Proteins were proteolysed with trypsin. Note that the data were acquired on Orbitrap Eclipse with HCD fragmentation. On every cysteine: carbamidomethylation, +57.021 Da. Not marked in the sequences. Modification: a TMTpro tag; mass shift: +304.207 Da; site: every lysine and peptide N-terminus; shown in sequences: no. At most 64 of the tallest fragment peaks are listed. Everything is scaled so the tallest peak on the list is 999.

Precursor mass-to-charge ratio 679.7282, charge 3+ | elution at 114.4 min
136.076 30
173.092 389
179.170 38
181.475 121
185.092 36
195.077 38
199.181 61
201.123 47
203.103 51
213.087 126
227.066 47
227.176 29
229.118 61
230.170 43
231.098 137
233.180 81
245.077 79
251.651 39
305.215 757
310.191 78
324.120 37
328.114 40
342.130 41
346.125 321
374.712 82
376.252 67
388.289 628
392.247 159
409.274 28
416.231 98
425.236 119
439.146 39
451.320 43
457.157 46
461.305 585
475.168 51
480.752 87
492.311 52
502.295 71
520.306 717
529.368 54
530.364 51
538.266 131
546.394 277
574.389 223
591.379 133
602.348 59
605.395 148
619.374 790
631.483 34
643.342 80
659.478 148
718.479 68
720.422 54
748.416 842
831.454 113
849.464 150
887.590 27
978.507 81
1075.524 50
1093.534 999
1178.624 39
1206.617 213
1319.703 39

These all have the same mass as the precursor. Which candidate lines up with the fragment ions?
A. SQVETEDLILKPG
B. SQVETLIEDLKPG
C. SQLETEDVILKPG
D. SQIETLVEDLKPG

Pick A, SQVETEDLILKPG.

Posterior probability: 99%
Explained peaks: 173.092 y2 | 199.181 int LI-CO | 201.123 int VE-CO | 203.103 int ET-CO | 213.087 int ET-H2O | 227.066 int ED-H2O | 227.176 int LI | 229.118 int VE | 231.098 int ET | 245.077 int ED | 305.215 cleaved tag | 328.114 int TED-H2O | 346.125 int TED | 392.247 b1 | 475.168 int ETED | 492.311 a2 | 502.295 b2-H2O | 520.306 b2 | 530.364 int KP | 546.394 int LK | 591.379 a3 | 602.348 b3-NH3 | 605.395 y3 | 619.374 b3 | 659.478 int ILK | 718.479 y4 | 720.422 a4 | 748.416 b4 | 831.454 b5-H2O | 849.464 b5 | 978.507 b6 | 1075.524 b7-H2O | 1093.534 b7 | 1178.624 a8 | 1206.617 b8 | 1319.703 b9